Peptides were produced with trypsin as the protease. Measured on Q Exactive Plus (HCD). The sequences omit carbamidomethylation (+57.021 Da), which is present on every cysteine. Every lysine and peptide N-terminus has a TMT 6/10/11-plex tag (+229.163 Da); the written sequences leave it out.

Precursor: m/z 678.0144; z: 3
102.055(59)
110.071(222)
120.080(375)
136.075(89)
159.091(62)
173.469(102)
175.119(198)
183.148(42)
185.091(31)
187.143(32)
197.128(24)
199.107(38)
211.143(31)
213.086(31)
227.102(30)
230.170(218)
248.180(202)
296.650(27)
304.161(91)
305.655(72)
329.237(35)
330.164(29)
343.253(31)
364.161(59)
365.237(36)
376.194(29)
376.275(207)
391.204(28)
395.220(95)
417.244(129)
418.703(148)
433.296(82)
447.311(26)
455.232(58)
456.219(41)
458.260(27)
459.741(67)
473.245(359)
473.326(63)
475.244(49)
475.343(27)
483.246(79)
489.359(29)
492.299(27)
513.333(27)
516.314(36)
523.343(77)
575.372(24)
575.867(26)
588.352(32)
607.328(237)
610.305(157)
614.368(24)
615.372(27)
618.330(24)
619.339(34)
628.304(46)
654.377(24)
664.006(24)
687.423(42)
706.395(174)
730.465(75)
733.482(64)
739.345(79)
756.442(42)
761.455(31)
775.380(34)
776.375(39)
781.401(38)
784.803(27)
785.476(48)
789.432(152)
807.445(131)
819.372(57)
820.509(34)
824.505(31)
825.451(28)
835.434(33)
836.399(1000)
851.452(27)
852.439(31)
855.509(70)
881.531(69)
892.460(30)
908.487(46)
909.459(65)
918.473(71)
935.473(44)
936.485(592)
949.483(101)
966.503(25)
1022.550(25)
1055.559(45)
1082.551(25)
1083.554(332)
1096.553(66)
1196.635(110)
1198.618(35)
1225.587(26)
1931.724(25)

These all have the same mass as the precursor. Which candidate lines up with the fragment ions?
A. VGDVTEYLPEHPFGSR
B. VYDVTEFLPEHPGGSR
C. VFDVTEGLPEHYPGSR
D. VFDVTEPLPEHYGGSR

B

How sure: 99%
Fragment matches: 836.399 y8, 936.485 b6, 120.080 F immonium, 473.245 y5, 1083.554 b7, 607.328 b3, 110.071 H immonium, 230.170 whole tag, 175.119 y1, 706.395 b4, 610.305 y6, 789.432 b5-H2O, 418.703 y8^2+, 807.445 b5, 1196.635 b8, 949.483 y9, 136.075 Y immonium, 739.345 y7, 305.655 y6^2+, 918.473 b6-H2O, 1096.553 y10, 364.161 int(PEH), 102.055 E immonium, 455.232 y5-H2O, 819.372 y8-NH3, 475.244 y9^2+, 908.487 a6, 1055.559 a7, 183.148 int(LP-CO), 456.219 y5-NH3, 199.107 int(PE-CO), 329.237 b1, 211.143 int(LP), 227.102 int(PE), 376.194 y4, 330.164 int(VTE), 492.299 b2, 296.650 y6-H2O^2+, 1225.587 y11